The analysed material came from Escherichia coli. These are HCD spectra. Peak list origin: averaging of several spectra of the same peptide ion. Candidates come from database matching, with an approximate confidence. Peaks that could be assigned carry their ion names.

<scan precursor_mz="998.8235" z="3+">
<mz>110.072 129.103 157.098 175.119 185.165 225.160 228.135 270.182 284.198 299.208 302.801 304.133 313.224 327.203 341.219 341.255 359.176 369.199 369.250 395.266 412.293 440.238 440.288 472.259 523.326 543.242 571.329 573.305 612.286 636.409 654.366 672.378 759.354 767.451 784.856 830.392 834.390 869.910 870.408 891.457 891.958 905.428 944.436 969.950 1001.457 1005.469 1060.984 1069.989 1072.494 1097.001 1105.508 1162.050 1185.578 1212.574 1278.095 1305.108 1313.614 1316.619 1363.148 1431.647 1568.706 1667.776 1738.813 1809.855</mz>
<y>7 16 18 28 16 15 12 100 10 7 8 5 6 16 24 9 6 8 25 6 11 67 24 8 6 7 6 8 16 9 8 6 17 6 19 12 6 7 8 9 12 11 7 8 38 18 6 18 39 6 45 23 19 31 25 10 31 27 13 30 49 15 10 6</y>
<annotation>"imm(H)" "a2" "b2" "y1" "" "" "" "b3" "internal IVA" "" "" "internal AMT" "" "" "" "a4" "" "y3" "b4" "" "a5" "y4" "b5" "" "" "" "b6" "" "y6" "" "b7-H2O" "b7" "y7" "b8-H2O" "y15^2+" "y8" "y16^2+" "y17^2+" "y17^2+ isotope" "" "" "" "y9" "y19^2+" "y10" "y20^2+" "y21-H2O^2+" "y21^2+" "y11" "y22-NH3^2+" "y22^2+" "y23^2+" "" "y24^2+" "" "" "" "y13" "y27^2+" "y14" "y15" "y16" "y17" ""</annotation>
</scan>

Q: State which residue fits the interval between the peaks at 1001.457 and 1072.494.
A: The spacing comes out at 71.037. That corresponds to alanine (A), residue mass 71.037.

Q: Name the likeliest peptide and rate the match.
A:
1. GVIVAMTLAEAEAAVHDMLAGNAFGDAGHR - near certain

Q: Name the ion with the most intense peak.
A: m/z 270.182, ion b3, the first 3 residues (GVI), charge 1+.

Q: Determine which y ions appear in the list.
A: y1, y3, y4, y6, y7, y8, y9, y10, y11, y13, y14, y15, y16, y17, y19, y20, y21, y22, y23, y24 and y27.

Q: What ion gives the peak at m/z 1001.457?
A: mz=1001.457; ion=y10; description=the last 10 residues (GNAFGDAGHR), charge 1+